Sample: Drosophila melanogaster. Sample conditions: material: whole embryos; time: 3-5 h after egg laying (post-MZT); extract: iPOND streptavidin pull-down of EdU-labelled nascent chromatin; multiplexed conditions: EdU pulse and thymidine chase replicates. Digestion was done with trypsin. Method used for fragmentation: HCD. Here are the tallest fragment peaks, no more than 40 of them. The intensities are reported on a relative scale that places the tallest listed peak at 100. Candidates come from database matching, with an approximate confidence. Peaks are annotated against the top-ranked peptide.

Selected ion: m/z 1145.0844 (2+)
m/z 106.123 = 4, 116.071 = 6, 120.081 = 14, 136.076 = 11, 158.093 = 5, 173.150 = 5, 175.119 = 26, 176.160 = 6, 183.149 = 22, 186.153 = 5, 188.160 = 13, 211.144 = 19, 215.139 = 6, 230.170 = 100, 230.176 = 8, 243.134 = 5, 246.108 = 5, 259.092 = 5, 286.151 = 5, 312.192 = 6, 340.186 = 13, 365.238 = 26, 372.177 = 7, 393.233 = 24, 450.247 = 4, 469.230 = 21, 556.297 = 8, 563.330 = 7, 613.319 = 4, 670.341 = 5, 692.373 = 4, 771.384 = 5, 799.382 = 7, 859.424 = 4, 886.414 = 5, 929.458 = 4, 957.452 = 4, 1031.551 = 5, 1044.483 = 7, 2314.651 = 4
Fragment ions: {"intact tag": 230.170, "a1": 365.238, "y1": 175.119, "b1": 393.233, "int. PLEE": 469.230, "imm F": 120.081, "int. PLE": 340.186, "imm Y": 136.076, "b2": 556.297, "y4": 563.330, "int. LEE": 372.177, "b5": 799.382, "b8": 1044.483, "int. ITP": 312.192, "y2-NH3": 286.151, "y1-NH3": 158.093, "a5": 771.384, "y8": 1031.551, "b4": 670.341, "int. SAS": 246.108, "b6": 886.414, "b7": 957.452, "b3": 613.319, "y5": 692.373, "y3": 450.247, "a7": 929.458}
ID: [TMT6plex]-YYGGESASITPLEELFQR
Conf.: 99%
Close rivals: none
Theoretical neutral mass: 2288.1528 Da | Precursor error: +0.6 ppm | Explained intensity: 75% | Cleavages seen: 13 of 17 | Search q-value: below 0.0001 | Protein match: Rab GDP dissociation inhibitor (Gdi, Q24349) | Protein positions: 39-56 | Neutral mass: 2288.154 Da | Residues whose order the peaks leave open: I9-T10, P11-E13, F16-Q17